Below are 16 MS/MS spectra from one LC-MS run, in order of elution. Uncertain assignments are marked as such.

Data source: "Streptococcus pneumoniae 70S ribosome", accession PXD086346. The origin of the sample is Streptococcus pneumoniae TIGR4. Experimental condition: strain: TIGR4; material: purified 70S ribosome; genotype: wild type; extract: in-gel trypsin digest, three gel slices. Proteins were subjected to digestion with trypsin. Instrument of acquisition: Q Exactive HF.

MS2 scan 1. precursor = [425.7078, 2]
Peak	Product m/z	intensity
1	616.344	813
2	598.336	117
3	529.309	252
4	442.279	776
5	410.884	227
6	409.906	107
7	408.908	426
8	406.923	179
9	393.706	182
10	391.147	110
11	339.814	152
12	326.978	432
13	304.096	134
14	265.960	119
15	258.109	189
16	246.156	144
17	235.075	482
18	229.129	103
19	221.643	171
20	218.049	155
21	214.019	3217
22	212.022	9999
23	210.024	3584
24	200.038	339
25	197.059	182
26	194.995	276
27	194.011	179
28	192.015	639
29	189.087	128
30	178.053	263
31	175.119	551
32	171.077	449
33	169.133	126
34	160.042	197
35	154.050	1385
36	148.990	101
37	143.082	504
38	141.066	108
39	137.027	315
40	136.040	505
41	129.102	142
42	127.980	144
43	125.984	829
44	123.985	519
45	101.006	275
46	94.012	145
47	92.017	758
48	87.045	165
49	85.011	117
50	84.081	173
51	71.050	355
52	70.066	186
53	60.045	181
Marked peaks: 175.119 = y1 +R, 246.156 = y2 +A, 442.279 = y4 +PV, 221.643 = y4++, 529.309 = y5 +S, 616.344 = y6 +S, 235.075 = b2 +SM(ox), 229.129 = y2-NH3, 598.336 = y6-H2O, 171.077 = b2-CH4SO, 258.109 = b3-CH4SO, 304.096 = b3-H2O, 60.045 = a1, 393.706 = parent-CH4SO++, 70.066 = imm. P
Rank 1: SM(ox)SSPVAR (0.90)
Chemical formula: C33H59N11O13S; Mass error: -0.5 ppm; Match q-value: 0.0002; Protein: P-type Ca(2+) transporter (SP_1551, A0A0H2UQU8); Residues: 135-142

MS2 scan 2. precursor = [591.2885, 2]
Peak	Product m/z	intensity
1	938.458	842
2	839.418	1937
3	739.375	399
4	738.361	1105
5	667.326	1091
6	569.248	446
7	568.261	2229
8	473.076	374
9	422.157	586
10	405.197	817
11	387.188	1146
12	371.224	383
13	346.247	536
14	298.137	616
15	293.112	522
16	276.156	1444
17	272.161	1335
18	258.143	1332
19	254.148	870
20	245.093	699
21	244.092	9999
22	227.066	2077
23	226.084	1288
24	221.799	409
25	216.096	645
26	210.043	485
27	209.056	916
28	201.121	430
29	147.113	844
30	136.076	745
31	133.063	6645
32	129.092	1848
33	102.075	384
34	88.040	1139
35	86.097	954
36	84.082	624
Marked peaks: 147.113 = y1 +K, 276.156 = y2 +E, 405.197 = y3 +E, 568.261 = y4 +Y, 667.326 = y5 +V, 738.361 = y6 +A, 839.418 = y7 +T, 244.092 = b2 +DQ, 258.143 = y2-H2O, 387.188 = y3-H2O, 226.084 = b2-H2O, 227.066 = b2-NH3, 88.040 = a1, 216.096 = a2, 254.148 = int(VTA-H2O), 272.161 = int(VTA), 293.112 = int(YE), 422.157 = int(YEE), 84.082 = imm. K-NH3, 136.076 = imm. Y, 245.093 = b2 isotope
Rank 1: DQVTAVYEEK (0.99)
Chemical formula: C51H80N12O20; Mass error: +1.1 ppm; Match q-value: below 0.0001; Protein: Polyribonucleotide nucleotidyltransferase (pnp, Q97S28); Residues: 273-282

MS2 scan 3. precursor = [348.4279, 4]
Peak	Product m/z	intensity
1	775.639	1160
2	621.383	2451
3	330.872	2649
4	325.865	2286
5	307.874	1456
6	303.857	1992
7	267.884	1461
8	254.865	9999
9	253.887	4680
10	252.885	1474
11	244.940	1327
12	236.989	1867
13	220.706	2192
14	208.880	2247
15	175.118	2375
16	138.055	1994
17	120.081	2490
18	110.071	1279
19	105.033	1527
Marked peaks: 175.118 = y1 +R, 621.383 = y5, 110.071 = imm. H
Rank 1: AM(ox)ADLDHPHIVR (0.60)

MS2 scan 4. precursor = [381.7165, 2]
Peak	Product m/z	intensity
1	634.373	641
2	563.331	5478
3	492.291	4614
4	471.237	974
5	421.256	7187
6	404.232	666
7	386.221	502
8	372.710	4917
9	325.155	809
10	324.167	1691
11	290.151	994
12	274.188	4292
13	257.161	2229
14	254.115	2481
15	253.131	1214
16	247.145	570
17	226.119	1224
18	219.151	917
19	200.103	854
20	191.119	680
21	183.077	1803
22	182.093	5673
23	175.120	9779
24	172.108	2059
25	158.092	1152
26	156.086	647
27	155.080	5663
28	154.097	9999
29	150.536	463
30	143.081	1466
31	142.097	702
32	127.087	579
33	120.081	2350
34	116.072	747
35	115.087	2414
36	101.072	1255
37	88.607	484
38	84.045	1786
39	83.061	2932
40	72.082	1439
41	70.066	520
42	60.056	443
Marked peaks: 175.120 = y1 +R, 274.188 = y2 +V, 421.256 = y3 +F, 492.291 = y4 +A, 563.331 = y5 +A, 634.373 = y6 +A, 200.103 = b2 +QA, 158.092 = y1-NH3, 257.161 = y2-NH3, 404.232 = y3-NH3, 182.093 = b2-H2O, 183.077 = b2-NH3, 253.131 = b3-H2O, 254.115 = b3-NH3, 324.167 = b4-H2O, 325.155 = b4-NH3, 471.237 = b5-H2O, 101.072 = a1, 172.108 = a2, 372.710 = parent-H2O++, 115.087 = int(AA-CO), 143.081 = int(AA), 219.151 = int(FV-CO), 247.145 = int(FV), 290.151 = int(AAF), 72.082 = imm. V, 84.045 = imm. Q-NH3, 120.081 = imm. F
Rank 1: QAAAFVR (0.99)
Chemical formula: C34H55N11O9; Mass error: +0.0 ppm; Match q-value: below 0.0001; Protein: Large ribosomal subunit protein bL17 (rplQ, Q97ST6); Residues: 61-67

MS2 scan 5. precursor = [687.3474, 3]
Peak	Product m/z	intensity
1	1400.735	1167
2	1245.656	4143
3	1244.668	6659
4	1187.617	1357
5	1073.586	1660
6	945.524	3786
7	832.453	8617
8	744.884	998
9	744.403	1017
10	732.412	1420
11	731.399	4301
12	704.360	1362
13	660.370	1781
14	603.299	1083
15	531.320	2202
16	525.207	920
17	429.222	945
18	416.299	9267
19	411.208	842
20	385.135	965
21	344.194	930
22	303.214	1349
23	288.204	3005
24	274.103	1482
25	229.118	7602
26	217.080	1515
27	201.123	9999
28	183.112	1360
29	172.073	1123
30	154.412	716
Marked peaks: 303.214 = y2 +RK, 416.299 = y3 +I, 531.320 = y4 +D, 660.370 = y5 +E, 731.399 = y6 +A, 832.453 = y7 +T, 945.524 = y8 +L, 1073.586 = y9 +Q, 1187.617 = y10 +N, 1244.668 = y11 +G, 1400.735 = y13 +GV, 744.403 = y14++ +S, 229.118 = b2 +VE, 201.123 = a2, 172.073 = int(NG)
Rank 1: VETNGASGVGNQLTAEDIRK at M+1 (0.90)
Chemical formula: C84H143N27O33

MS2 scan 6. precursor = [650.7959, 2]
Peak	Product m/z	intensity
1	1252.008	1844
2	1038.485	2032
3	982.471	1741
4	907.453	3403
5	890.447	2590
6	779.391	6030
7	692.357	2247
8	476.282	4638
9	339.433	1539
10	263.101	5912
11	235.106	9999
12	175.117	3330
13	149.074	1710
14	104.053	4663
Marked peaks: 175.117 = y1 +R, 476.282 = y4 +STI, 692.357 = y6 +TD, 779.391 = y7 +S, 907.453 = y8 +Q, 1038.485 = y9 +M, 263.101 = b2 +DF, 235.106 = a2, 104.053 = imm. M
Rank 1: DFMQSTDSTIR (0.99)
Chemical formula: C53H85N15O21S; Mass error: +0.6 ppm; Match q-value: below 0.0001; Protein: Sugar ABC transporter, permease protein (SP_0847, A0A0H2UPL3); Residues: 162-172

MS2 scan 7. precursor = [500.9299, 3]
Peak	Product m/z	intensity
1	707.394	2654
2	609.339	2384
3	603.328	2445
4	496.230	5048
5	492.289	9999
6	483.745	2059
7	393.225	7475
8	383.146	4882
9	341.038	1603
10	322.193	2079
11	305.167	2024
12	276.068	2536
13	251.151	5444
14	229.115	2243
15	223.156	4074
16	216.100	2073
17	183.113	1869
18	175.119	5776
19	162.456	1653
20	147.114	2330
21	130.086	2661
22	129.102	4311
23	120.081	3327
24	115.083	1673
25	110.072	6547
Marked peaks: 175.119 = y1 +R, 322.193 = y2 +F, 393.225 = y3 +A, 492.289 = y4 +V, 707.394 = y6 +SQ, 383.146 = b3 +NMH, 496.230 = b4 +L, 305.167 = b5++ +I, 603.328 = y5-NH3, 216.100 = int(QS), 223.156 = int(HL-CO), 251.151 = int(HL), 110.072 = imm. H, 120.081 = imm. F
Rank 1: NMHLIGQSQVAFR (0.99)
Chemical formula: C65H105N21O18S; Mass error: +0.8 ppm; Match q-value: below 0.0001; Protein: Septation ring formation regulator EzrA (ezrA, Q97RK0); Residues: 59-71

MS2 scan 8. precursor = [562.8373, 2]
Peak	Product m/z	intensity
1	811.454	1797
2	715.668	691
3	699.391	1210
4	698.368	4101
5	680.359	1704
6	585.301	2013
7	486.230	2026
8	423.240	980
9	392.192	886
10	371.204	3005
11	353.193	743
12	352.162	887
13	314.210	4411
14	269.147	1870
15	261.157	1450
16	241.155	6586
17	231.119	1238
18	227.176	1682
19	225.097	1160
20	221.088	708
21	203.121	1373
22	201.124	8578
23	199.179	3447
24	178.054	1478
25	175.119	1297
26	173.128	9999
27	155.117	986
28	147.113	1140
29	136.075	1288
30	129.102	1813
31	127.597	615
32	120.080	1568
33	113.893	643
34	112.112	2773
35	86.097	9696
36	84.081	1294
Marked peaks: 147.113 = y1 +K, 371.204 = y3 +HS, 486.230 = y4 +D, 585.301 = y5 +V, 201.124 = b2 +SL, 314.210 = b3 +L, 129.102 = y1-H2O, 353.193 = y3-H2O, 173.128 = a2, 199.179 = int(LL-CO), 225.097 = int(HS), 227.176 = int(LL), 352.162 = int(VDH), 84.081 = imm. K-NH3, 86.097 = imm. L/I
Rank 1: SLLILVDHSK (0.99)
Chemical formula: C51H89N13O15; Mass error: -0.1 ppm; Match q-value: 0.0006; Protein: Cyclic-di-AMP phosphodiesterase (SP_2205, A0A0H2USK7); Residues: 412-421

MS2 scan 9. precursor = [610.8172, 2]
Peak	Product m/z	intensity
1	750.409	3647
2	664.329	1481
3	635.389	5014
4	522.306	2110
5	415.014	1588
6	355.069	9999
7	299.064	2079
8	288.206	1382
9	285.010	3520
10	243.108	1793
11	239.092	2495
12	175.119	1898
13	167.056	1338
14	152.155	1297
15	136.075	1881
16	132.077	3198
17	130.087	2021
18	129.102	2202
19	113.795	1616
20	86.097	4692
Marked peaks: 175.119 = y1 +R, 288.206 = y2 +L, 522.306 = y4 +AY, 635.389 = y5 +L, 750.409 = y6 +D, 243.108 = b2 +NQ, 86.097 = imm. L/I, 136.075 = imm. Y
Rank 1: NQDLDLAYLR (0.70); or NQDIDLAYLR (0.30)

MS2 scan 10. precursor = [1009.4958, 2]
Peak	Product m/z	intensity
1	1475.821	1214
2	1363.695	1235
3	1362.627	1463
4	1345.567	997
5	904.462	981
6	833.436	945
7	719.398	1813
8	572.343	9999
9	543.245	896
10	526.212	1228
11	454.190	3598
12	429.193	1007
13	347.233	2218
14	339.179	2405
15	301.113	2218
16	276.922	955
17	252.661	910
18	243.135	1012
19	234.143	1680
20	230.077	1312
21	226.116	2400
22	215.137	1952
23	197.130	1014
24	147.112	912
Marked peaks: 147.112 = y1 +K, 234.143 = y2 +S, 347.233 = y3 +L, 572.343 = y5 +PQ, 719.398 = y6 +F, 833.436 = y7 +N, 243.135 = b2 +EL, 543.245 = b5 +NDA, 454.190 = b4-H2O, 526.212 = b5-NH3, 215.137 = a2, 226.116 = int(PQ), 230.077 = int(ND), 301.113 = int(NDA)
Rank 1: ELNDALTNENANFPQLSK (0.90)
Chemical formula: C86H136N24O32; Mass error: +0.9 ppm; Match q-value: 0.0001; Protein: Peptidyl-prolyl cis-trans isomerase (SP_0771, A0A0H2UPH6); Residues: 50-67

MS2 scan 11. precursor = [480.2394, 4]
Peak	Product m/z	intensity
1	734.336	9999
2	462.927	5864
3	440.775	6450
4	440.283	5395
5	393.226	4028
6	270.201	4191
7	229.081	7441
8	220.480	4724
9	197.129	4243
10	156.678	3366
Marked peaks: 393.226 = y3 +AFR, 734.336 = y6 +PED
Rank 1: EILDGKYDHLPEDAFR (0.60)

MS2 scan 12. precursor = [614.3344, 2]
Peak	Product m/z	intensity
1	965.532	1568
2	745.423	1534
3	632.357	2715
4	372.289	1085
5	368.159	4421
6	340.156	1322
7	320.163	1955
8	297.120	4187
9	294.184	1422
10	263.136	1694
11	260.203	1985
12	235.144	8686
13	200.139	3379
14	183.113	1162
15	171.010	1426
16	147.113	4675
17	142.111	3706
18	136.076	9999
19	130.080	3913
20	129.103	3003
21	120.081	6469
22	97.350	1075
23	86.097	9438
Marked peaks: 147.113 = y1 +K, 632.357 = y6, 965.532 = y9 +GYL, 263.136 = b2 +YV, 320.163 = b3 +G, 129.103 = y1-H2O, 235.144 = a2, 86.097 = imm. L/I, 136.076 = imm. Y
Rank 1: YVGYLSGDILK (0.90)
Chemical formula: C58H90N12O17; Mass error: -0.4 ppm; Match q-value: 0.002; Protein: Zinc metalloprotease ZmpB (zmpB, Q9L7Q2); Residues: 145-155

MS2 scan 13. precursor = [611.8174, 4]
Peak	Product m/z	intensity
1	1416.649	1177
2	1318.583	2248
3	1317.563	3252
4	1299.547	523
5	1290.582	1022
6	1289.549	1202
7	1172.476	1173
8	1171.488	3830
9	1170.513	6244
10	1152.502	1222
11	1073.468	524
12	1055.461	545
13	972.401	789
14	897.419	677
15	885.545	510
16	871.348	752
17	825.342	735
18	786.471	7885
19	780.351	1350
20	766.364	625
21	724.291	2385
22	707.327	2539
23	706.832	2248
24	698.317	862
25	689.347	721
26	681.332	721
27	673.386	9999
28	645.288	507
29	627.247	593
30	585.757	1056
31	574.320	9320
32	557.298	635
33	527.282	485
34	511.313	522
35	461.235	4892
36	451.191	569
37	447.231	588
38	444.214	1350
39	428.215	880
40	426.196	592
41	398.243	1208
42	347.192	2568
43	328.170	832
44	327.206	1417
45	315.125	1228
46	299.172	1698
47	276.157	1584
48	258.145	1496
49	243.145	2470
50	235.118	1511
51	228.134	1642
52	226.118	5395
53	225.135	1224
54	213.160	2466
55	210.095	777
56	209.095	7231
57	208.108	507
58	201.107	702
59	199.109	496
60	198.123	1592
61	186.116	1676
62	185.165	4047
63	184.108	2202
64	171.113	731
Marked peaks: 276.157 = y2 +EK, 347.192 = y3 +A, 461.235 = y4 +N, 574.320 = y5 +I, 673.386 = y6 +V, 786.471 = y7 +I, 885.545 = y8 +V, 243.145 = b2 +NK, 706.832 = b13++, 780.351 = b14++ +F, 258.145 = y2-H2O, 444.214 = y4-NH3, 557.298 = y5-NH3, 225.135 = b2-H2O, 226.118 = b2-NH3, 698.317 = b13-NH3++, 171.113 = int(PT-CO), 185.165 = int(VI-CO), 199.109 = int(PT), 213.160 = int(VI), 228.134 = int(IN), 235.118 = int(PH), 299.172 = int(INA), 428.215 = int(INAE), 451.191 = int(PHTD), 681.332 = int(PTFTPH), 707.327 = b13++ isotope
Rank 1: NKPTFTPHTDTGDFVIVINAEK (0.90)
Chemical formula: C110H170N28O35; Mass error: +0.9 ppm; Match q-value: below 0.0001; Protein: Large ribosomal subunit protein uL13 (rplM, A0A0H2UNF0); Residues: 42-63

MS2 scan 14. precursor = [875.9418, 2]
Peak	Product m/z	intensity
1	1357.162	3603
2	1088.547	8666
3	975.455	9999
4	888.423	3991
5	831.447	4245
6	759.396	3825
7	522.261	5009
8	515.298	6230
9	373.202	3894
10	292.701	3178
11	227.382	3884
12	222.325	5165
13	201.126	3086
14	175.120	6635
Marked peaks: 175.120 = y1 +R, 759.396 = y6, 888.423 = y7 +E, 975.455 = y8 +S, 1088.547 = y9 +I
Rank 1: ATVDYIISEGLYNHR (0.90)
Chemical formula: C78H119N21O25; Mass error: +0.3 ppm; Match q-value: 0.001; Protein: Oligopeptide transport ATP-binding protein AmiF (amiF, P18766); Residues: 104-118

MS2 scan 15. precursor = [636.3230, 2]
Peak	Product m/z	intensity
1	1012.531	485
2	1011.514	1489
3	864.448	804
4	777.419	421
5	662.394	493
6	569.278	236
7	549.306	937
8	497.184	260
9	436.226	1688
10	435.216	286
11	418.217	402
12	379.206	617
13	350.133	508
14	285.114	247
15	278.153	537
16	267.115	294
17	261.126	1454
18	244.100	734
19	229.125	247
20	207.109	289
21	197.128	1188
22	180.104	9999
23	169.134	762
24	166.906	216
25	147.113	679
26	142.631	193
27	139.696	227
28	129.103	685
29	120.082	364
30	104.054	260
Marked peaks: 147.113 = y1 +K, 278.153 = y2 +M, 379.206 = y3 +T, 436.226 = y4 +G, 549.306 = y5 +L, 662.394 = y6 +I, 777.419 = y7 +D, 864.448 = y8 +S, 1011.514 = y9 +F, 261.126 = b2 +LM(ox), 129.103 = y1-H2O, 418.217 = y4-H2O, 197.128 = b2-CH4SO, 350.133 = int(FSD), 104.054 = imm. M, 120.082 = imm. F
Rank 1: LM(ox)FSDILGTMK (0.99)
Chemical formula: C56H94N12O17S2; Mass error: +1.0 ppm; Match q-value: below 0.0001; Protein: Glutamine synthetase (glnA, A0A0H2UNQ5); Residues: 22-32

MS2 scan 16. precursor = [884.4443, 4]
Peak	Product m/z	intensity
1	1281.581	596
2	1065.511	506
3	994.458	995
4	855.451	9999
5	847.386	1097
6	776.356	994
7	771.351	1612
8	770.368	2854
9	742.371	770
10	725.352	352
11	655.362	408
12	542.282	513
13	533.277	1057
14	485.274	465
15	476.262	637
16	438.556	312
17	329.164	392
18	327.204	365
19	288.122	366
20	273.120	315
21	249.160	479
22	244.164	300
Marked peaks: 476.262 = y4, 533.277 = y5 +G, 776.356 = y7 +NE, 847.386 = y8 +A, 994.458 = y9 +F, 1065.511 = y10 +A, 1281.581 = y12 +SE, 327.204 = b3 +VLN, 485.274 = b5 +SA, 273.120 = int(NSA), 288.122 = int(SEA)
Rank 1: VLNSAVANAENNFGLDKANLVVSEAFANEGPTMK (0.90)
Chemical formula: C153H244N42O52S; Mass error: +0.6 ppm; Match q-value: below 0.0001; Protein: Large ribosomal subunit protein uL22 (rplV, P61182); Residues: 54-87